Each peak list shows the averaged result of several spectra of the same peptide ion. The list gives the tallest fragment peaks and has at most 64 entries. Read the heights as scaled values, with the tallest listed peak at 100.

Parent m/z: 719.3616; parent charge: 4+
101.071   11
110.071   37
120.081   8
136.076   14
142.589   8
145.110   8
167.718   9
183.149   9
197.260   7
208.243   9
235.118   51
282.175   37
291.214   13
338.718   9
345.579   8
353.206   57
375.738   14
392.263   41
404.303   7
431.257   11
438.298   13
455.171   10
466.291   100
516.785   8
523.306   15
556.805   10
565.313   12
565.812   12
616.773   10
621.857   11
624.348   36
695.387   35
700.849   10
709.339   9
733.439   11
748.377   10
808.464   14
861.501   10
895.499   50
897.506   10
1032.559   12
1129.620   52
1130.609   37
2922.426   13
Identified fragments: y1 +K[iTRAQ4plex] at 291.214 | y2 +T at 392.263 | y3 +M at 523.306 | y4 +T at 624.348 | y5 +A at 695.387 | y6 +L at 808.464 | y7 +S at 895.499 | y8 +H at 1032.559 | y8^2 at 516.785 | y9 +P at 1129.620 | y9^2 at 565.313 | y10^2 +L at 621.857 | b2 +[iTRAQ4plex]-AH at 353.206 | b3 +L at 466.291 | b4^2 +P at 282.175 | b5^2 +L at 338.718 | b6 +G at 733.439 | b7 +Q at 861.501 | b7^2 at 431.257 | y9-NH3^2 at 556.805 | a3 at 438.298 | internal PH at 235.118 | imm. Q at 101.071 | imm. H at 110.071 | cleaved tag at 145.110 | y9^2 13C at 565.812 | y9 13C at 1130.609
Peptide matches:
- [iTRAQ4plex]-AHLPLGQS[Phospho]NSC[Carbamidomethyl]GSVLPHSLATMTK[iTRAQ4plex] [35%]
- [iTRAQ4plex]-AHLPLGQSNS[Phospho]C[Carbamidomethyl]GSVLPHSLATMTK[iTRAQ4plex] [35%]
- [iTRAQ4plex]-AHLPLGQSNSC[Carbamidomethyl]GS[Phospho]VLPHSLATMTK[iTRAQ4plex] [30%]
The doubt is over which residue is modified.
Protein match: Pleckstrin homology-like domain family B member 2 (Phldb2, Q8K1N2) | Protein positions: 921-944

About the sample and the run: This sample is of Mus musculus origin. Method used for fragmentation: HCD.